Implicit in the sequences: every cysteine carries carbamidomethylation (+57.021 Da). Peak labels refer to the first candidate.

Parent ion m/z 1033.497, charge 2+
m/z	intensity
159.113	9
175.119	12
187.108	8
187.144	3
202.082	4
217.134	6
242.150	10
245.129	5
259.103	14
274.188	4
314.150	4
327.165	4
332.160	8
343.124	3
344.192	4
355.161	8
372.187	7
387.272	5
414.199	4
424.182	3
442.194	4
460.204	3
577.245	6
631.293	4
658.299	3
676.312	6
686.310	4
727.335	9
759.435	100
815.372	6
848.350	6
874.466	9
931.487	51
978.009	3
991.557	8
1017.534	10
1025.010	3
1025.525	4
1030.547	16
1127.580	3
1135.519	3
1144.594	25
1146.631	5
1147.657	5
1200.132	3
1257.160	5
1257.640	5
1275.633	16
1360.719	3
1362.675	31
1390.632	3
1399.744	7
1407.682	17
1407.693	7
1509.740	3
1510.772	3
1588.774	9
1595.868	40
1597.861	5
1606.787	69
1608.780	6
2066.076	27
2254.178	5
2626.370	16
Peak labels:
159.11 → a2+
175.12 → y1+
187.11 → b2+
217.13 → internal PF-CO
245.13 → internal PF
274.19 → y2+
314.15 → internal SPF-H2O
332.16 → internal SPF
355.16 → b4-H2O+
387.27 → y3+
442.19 → b5-H2O+
460.20 → b5+
577.25 → internal PFSMN
676.31 → internal PFSMNV
686.31 → b7-H2O+
759.44 → y7+
874.47 → y8+
931.49 → y9+
1030.55 → y10+
1127.58 → y11-NH3+
1135.52 → b11+
1144.59 → y11+
1257.64 → y12-H2O+
1275.63 → y12+
1362.68 → y13+
1509.74 → y14+
1588.77 → y15-H2O+
1606.79 → y15+
Leading candidate: SVEGSPFSMNVGDPSSTLVR
Confidence in the match: very high, 99%
Other contenders: none
Modifications: none; Formula: C87H140N24O32S; Cleavages seen: 13 of 19; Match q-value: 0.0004; From protein: Calponin-homology (CH) domain-containing protein (NEMVEDRAFT_v1g240553, A7RTE6); Measured neutral mass: 2064.979 Da

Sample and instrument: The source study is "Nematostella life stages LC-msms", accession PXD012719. The sample derives from Nematostella vectensis. The peptides result from digestion with trypsin. Recorded on Q Exactive. Note that fragments of known charge are reported as if singly charged.